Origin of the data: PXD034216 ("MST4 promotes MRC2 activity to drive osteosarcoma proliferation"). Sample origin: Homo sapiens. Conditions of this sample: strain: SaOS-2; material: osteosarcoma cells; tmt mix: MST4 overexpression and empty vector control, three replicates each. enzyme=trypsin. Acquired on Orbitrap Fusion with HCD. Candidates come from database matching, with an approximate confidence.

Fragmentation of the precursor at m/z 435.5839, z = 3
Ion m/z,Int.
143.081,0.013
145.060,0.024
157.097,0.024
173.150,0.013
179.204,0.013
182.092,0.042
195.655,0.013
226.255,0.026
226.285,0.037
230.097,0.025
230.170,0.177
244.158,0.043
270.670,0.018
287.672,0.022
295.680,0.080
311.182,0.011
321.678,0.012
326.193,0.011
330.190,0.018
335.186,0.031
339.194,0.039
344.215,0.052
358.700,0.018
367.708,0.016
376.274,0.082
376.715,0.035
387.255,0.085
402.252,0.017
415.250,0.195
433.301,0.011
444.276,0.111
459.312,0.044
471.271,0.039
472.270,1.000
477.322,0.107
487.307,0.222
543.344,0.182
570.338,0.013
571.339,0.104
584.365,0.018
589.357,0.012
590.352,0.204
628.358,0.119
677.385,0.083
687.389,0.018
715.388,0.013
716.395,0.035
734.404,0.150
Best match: (+229.16)-GGAGVGSMT(-18.01)K(+229.16)
Confidence: medium, 70%
Neutral mass: 1303.730 Da
Fragment ions: 376.27 (y1); 459.31 (y2); 590.35 (y3); 295.68 (y3++); 677.39 (y4); 339.19 (y4++); 734.40 (y5); 367.71 (y5++); 344.22 (b2); 415.25 (b3); 472.27 (b4); 571.34 (b5); 628.36 (b6); 715.39 (b7); 330.19 (y4-H2O++); 716.40 (y5-H2O); 358.70 (y5-H2O++); 387.26 (a3); 444.28 (a4); 543.34 (a5); 145.06 (internal GS); 157.10 (internal GV); 230.17 (intact tag)